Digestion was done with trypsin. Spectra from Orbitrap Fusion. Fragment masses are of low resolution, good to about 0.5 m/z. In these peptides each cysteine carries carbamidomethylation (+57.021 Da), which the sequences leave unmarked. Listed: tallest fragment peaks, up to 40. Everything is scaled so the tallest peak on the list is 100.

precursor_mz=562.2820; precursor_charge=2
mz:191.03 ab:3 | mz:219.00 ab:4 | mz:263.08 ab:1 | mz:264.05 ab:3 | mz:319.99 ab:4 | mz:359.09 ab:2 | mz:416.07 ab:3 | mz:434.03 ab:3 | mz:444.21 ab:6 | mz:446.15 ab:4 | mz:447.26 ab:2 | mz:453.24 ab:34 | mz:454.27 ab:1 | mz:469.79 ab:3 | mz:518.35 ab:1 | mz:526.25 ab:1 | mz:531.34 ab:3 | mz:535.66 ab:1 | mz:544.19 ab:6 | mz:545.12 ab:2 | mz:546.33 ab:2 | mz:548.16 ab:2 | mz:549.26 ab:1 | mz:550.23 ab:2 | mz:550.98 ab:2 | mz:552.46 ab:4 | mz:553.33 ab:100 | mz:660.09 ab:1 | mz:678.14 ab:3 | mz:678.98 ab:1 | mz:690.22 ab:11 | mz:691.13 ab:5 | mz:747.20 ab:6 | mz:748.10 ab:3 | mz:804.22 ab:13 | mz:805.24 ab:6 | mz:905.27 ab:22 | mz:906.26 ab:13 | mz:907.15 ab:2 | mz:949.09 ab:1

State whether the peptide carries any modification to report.
None to report.

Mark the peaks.
y4: 446.15
y6: 690.22
y7: 747.20
y8: 804.22
y9: 905.27
y9^2: 453.24
b2: 219.00
b3: 319.99
b5: 434.03
b7: 678.14
b5-H2O: 416.07
a2: 191.03
parent-H2O^2: 553.33
b7 isotope: 678.98
y6 isotope: 691.13
y7 isotope: 748.10
y8 isotope: 805.24
y9 isotope: 906.26

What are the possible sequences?
SMTGGPFGTIR
Certainty: 99%

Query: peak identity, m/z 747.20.
The identity of the m/z 747.20 peak is y7: the last 7 residues (GPFGTIR), charge 1+.

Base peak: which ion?
What appears at m/z 553.33 is parent-H2O^2, namely the whole peptide after loss of water.

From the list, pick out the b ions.
b2, b3, b5 and b7.

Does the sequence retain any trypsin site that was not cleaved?
No.